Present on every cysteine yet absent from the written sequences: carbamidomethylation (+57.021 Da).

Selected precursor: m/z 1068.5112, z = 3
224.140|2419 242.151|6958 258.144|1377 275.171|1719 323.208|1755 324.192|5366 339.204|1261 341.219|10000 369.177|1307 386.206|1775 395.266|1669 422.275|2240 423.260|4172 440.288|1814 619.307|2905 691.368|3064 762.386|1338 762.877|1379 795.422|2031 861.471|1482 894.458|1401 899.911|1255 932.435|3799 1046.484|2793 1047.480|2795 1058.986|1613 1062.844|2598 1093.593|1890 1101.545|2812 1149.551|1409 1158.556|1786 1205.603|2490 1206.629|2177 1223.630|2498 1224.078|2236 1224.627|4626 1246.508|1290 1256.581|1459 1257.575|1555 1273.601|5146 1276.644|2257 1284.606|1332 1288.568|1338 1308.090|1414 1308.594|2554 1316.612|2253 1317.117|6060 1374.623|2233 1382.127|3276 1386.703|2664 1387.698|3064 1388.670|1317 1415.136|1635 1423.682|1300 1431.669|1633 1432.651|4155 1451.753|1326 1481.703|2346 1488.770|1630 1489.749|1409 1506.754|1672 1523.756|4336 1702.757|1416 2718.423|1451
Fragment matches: y2 +QK 275.171 | y5 +SQE 619.307 | y8 +GQQ 932.435 | y9 +N 1046.484 | y11 +NI 1273.601 | y12 +I 1386.703 | y13 +H 1523.756 | y13 2+ 762.386 | y19 2+ 1101.545 | y20 2+ +N 1158.556 | y21 2+ +M 1224.078 | y22 2+ +E 1288.568 | y23 2+ +G 1317.117 | y26 2+ +VVM 1481.703 | b2 +QL 242.151 | b3 +V 341.219 | b4 +V 440.288 | y2-NH3 258.144 | y3-H2O 386.206 | y11-NH3 1256.581 | y13-NH3 1506.754 | y20-H2O 2+ 1149.551 | y23-H2O 2+ 1308.090 | y23-NH3 2+ 1308.594 | b2-H2O 224.140 | b3-H2O 323.208 | b3-NH3 324.192 | b4-H2O 422.275 | b4-NH3 423.260 | b23-NH3 2+ 1284.606 | p-NH3 3+ 1062.844 | y9 M+1 1047.480 | y11-NH3 M+1 1257.575 | y12 M+1 1387.698
Sequence: QLVVMGEMNYGEN(deam)TIHININGQQSQEQK (0.65); QLVVMGEMN(deam)YGENTIHININGQQSQEQK (0.25)
Observed mass: 3202.512 Da

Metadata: Digestion was done with trypsin. The fragmentation method was HCD.